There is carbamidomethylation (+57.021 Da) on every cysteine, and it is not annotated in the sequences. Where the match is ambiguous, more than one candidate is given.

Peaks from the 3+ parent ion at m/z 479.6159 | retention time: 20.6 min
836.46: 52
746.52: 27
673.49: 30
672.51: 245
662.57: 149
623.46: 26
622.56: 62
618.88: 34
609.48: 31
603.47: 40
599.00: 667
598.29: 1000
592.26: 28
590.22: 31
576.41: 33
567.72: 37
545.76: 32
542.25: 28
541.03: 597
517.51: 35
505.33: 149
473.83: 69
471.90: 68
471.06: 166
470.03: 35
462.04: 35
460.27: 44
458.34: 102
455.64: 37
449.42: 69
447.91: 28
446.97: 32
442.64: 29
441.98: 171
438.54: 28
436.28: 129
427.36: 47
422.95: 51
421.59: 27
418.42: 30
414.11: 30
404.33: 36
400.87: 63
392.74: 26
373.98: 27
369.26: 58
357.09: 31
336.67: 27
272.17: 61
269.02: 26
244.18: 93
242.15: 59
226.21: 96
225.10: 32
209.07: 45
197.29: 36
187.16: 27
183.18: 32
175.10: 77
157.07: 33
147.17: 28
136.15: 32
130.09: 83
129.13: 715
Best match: LKDAGVTINRPPR, 0.99
Mods: none | Formula: C62H109N21O18 | Calculated monoisotopic mass: 1435.8259 Da | Error: -0.1 ppm | Matched intensity: 40% | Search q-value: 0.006 | Order not shown by the fragments: G5-V6, T7-R10
Explained peaks:
y1 175.10
b2 242.15
y2 272.17
y3 369.26
y7^2+ 427.36
y12-H2O^3+ or y12-NH3^3+ 436.28
y12^3+ 441.98
y9^2+ 505.33
y10^2+ 541.03
y11^2+ 598.29
y12^2+ 662.57

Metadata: Sampled organism(s): Methylorubrum extorquens PA1. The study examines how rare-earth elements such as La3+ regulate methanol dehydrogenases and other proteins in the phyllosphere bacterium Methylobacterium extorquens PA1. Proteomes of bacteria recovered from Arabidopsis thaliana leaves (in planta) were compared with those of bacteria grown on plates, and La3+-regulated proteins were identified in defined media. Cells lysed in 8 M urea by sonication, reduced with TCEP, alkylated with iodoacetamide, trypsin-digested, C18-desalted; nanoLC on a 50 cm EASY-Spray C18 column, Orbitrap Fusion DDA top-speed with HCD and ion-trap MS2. Proteins were proteolysed with trypsin. Instrument: Orbitrap Fusion (fragmentation by HCD). Fragments were measured at unit resolution, so match them within 0.5 m/z.